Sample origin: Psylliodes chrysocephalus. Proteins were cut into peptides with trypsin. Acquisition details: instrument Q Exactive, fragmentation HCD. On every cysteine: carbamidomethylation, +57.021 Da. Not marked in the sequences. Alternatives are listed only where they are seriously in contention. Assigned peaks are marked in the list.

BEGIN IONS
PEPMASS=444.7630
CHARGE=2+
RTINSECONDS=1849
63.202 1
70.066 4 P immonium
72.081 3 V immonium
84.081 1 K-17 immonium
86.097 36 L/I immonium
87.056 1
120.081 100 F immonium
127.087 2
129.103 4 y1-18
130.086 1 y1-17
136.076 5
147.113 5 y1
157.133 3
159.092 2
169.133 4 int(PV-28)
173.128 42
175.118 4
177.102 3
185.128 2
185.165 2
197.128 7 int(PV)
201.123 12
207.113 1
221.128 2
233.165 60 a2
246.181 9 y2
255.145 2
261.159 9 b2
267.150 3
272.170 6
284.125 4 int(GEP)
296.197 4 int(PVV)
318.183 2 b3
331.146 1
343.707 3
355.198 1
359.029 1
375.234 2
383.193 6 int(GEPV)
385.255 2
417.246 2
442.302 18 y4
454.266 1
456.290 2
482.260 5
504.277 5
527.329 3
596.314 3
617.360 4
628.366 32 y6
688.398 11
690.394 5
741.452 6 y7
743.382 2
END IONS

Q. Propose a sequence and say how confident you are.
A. {"FLGEPVVK": 0.99}